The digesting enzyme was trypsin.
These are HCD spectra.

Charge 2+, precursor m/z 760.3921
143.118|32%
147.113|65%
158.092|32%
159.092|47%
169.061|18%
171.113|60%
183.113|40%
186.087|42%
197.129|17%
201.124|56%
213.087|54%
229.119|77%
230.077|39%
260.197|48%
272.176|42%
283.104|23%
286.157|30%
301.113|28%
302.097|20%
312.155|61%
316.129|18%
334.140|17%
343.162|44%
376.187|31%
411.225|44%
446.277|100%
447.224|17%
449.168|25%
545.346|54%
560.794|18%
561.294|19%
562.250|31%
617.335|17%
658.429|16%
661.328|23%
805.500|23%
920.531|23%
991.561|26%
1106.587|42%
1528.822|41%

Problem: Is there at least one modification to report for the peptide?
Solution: No, none.

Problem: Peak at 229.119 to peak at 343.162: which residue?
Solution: The difference is 114.043, which corresponds to asparagine (N), residue mass 114.043.

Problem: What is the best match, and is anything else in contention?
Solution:
1) LDNADADFIVWIK, very strong, 99%

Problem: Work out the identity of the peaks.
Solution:
446.277,y3
229.119,b2
147.113,y1
201.124,a2
545.346,y4
260.197,y2
159.092,Imm-W
343.162,b3
1106.587,y9
186.087,internal-NA
230.077,internal-DN
158.092,internal-NA-CO
376.187,internal-DFI
286.157,internal-VW
301.113,internal-DNA
991.561,y8
449.168,internal-DADF
920.531,y7
805.500,y6
302.097,internal-DAD
334.140,internal-ADF
447.224,internal-ADFI
658.429,y5

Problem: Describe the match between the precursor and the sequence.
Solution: The expected m/z is 760.3932, making the error -1.4 ppm.